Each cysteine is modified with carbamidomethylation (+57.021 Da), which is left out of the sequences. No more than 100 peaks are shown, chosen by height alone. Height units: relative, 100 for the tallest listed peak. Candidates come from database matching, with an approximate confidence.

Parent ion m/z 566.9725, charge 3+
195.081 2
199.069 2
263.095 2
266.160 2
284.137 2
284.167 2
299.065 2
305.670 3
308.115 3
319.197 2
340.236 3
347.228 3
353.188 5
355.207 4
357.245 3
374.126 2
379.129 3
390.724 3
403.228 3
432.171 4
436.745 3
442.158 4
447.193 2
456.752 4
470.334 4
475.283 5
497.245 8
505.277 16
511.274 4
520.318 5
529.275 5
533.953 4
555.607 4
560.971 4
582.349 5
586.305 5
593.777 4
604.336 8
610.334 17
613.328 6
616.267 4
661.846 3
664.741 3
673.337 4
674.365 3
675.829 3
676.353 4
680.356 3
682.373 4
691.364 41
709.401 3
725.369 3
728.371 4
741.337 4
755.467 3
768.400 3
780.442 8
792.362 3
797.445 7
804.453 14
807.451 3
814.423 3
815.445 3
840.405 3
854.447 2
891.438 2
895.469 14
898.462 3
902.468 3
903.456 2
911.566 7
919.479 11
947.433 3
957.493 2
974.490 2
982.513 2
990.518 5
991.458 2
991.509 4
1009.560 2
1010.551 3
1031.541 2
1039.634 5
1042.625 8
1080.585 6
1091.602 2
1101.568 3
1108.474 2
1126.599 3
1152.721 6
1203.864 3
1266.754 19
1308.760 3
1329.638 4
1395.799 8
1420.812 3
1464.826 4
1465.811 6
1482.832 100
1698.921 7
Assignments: y3 (347.228); y4 (475.283); y5 (604.336); y6 (691.364); y7 (804.453); y8 (919.479); y9 (990.518); b2 (266.160); b3 (353.188); b5 (497.245); b6 (610.334); b6++ (305.670); b7 (709.401); b7++ (355.207); b8 (780.442); b8++ (390.724); b9 (895.469); y8-NH3 (902.468); b10-NH3 (991.509); b15-NH3++ (768.400); precursor-H2O+++ (560.971); internal SEQS (432.171)
Sequences that fit:
* KHSSGIVADLSEQSLK (99%)
Calculated mass: 1697.8948 Da
Bond coverage: 11 of 15
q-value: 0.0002
Protein match: Protein phosphatase 1 regulatory subunit 7 (PPP1R7, Q15435)
Position in protein: 34-49
Observed mass: 1697.896 Da

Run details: Sample: Homo sapiens. The digest was prepared with trypsin. Mass spectrometer used: timsTOF Pro. The software merged each recognised isotope cluster into one peak at charge 1.